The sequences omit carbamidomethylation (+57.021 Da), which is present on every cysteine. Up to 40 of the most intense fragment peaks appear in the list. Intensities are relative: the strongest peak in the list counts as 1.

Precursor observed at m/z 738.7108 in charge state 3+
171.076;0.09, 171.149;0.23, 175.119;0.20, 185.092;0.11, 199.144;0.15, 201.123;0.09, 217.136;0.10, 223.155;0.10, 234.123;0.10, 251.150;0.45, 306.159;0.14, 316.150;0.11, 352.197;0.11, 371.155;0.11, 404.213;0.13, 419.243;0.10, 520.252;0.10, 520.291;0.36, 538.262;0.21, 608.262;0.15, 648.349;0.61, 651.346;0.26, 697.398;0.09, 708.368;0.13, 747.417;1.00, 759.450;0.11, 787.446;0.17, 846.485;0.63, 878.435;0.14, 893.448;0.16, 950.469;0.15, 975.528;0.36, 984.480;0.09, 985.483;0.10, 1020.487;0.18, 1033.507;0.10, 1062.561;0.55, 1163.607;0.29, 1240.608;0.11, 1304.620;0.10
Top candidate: LHTADIGGQGTTSEVVQTIMR
Match confidence: 99%
Calculated monoisotopic mass: 2213.1110 Da | Bonds covered: 17 of 20 | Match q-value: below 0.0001 | Protein: Isocitrate dehydrogenase [NAD] subunit, mitochondrial (idh3g, A0A8P4JWD1) | Protein's organism: Dicentrarchus labrax | Measured neutral mass: 2213.111 Da
Assignments: 171.149 (internal-VV-CO), 175.119 (y1), 199.144 (internal-VV), 223.155 (a2), 251.150 (b2), 306.159 (y2), 316.150 (internal-SEV), 352.197 (b3), 419.243 (y3), 520.252 (b5-H2O), 520.291 (y4), 538.262 (b5), 648.349 (y5), 651.346 (b6), 708.368 (b7), 747.417 (y6), 846.485 (y7), 893.448 (b9), 950.469 (b10), 975.528 (y8), 1033.507 (b11-H2O), 1062.561 (y9), 1163.607 (y10)

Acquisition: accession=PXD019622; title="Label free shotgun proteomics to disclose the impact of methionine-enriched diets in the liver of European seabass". Material from Dicentrarchus labrax was analysed. Enzyme: trypsin. What were the spectra measured on? Q Exactive.